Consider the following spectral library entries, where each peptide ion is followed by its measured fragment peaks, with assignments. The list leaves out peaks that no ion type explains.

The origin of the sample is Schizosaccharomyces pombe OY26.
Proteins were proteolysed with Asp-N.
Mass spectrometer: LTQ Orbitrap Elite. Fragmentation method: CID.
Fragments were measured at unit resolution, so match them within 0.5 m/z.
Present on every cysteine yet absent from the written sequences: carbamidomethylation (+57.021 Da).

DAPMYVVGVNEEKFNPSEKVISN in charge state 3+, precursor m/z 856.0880
677.52:0.107 (b6), 678.55:0.058 (b6 M+1),
776.38:0.098 (y7 or b7), 794.39:1.000 (y21+++),
818.11:0.186 (y14++ or y22+++), 873.50:0.159 (y8),
874.53:0.074 (y8 M+1), 895.84:0.259 (y16++ or b16++),
932.51:0.040 (b9), 945.34:0.180 (y17++),
1046.43:0.050 (b10), 1076.71:0.160 (y19++),
1117.73:0.141 (b20++), 1190.62:0.068 (y21++),
1217.86:0.278 (b22++)
How sure: secure

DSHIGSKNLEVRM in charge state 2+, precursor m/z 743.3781
322.06:0.148 (b3-H2O), 340.06:0.294 (b3),
405.17:0.251 (y3), 425.26:0.066 (a4),
453.20:0.129 (b4), 534.26:0.072 (y4),
573.85:0.108 (y10++), 597.32:0.069 (b6),
642.54:0.359 (y11++), 647.41:0.105 (y5),
648.52:0.053 (y5 M+1), 668.97:0.146 (b12++),
686.03:0.616 (y12++), 761.33:0.197 (y6),
889.53:0.122 (y7), 890.50:0.089 (y7 M+1),
976.44:0.141 (y8), 977.42:0.108 (y8 M+1),
1015.54:0.054 (y9-H2O), 1016.52:0.063 (y9-NH3),
1033.51:1.000 (y9), 1034.52:0.448 (y9 M+1),
1081.50:0.154 (b10), 1082.53:0.075 (b10 M+1),
1146.56:0.304 (y10), 1147.52:0.143 (y10 M+1)
How sure: secure

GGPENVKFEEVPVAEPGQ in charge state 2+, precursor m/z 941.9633
300.99:0.239 (y3), 430.09:0.026 (y4),
501.24:0.021 (y5), 537.19:0.024 (b6-NH3),
697.26:0.822 (y7), 698.29:0.244 (y7 M+1),
796.34:0.101 (y8), 797.48:0.062 (y8 M+1),
827.34:0.025 (y15-H2O++), 958.40:0.026 (b9),
1087.35:0.113 (b10), 1088.39:0.098 (b10 M+1),
1169.55:0.052 (b11-NH3), 1186.47:1.000 (b11),
1187.47:0.604 (b11 M+1), 1201.44:0.025 (y11),
1329.48:0.020 (y12), 1382.53:0.083 (b13),
1383.53:0.073 (b13 M+1), 1453.63:0.071 (b14),
1454.64:0.076 (b14 M+1), 1582.71:0.403 (b15)
How sure: secure